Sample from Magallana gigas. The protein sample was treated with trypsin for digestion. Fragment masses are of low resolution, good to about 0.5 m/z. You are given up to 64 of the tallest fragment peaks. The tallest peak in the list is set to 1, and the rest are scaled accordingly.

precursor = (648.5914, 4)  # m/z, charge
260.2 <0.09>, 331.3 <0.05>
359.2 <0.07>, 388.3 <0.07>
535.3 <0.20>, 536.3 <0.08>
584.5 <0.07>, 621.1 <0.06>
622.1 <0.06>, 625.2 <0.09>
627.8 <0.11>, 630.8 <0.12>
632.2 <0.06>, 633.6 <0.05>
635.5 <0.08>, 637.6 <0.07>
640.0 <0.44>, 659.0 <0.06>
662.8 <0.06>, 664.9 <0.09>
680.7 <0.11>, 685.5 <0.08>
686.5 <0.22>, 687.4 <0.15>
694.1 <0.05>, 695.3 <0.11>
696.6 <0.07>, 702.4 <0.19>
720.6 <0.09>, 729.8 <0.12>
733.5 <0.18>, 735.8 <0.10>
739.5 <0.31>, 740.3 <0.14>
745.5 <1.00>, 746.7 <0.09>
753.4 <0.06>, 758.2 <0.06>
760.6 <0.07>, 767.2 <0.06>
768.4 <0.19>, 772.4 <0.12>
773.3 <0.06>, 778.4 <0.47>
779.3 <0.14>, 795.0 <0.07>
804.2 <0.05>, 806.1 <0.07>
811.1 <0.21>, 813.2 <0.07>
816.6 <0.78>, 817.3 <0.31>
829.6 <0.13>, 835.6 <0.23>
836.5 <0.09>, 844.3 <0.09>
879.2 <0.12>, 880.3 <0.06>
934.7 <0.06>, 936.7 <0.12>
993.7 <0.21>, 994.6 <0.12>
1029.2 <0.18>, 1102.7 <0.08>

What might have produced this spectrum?
* SGDVEILQHLLDHSLVDNAFLQK	very high, 99%

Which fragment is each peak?
y3+ at 388.3, y4+ at 535.3, y7+ at 835.6, y12++ at 694.1, y19+++ at 745.5, y20+++ at 778.4, y21+++ at 816.6, b3+ at 260.2, b4+ at 359.2, b15++ at 829.6, b16++ at 879.2, b17++ at 936.7, b18++ at 993.7, b19++ at 1029.2, b20++ at 1102.7, y6-H2O+ or y18+++ at 702.4, b13-H2O++ or y6+ at 720.6, y4+ isotope at 536.3, y7+ isotope at 836.5

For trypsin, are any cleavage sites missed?
None present.

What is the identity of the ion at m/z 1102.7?
At m/z 1102.7: b20++, corresponding to the first 20 residues (SGDVEILQHLLDHSLVDNAF), charge 2+.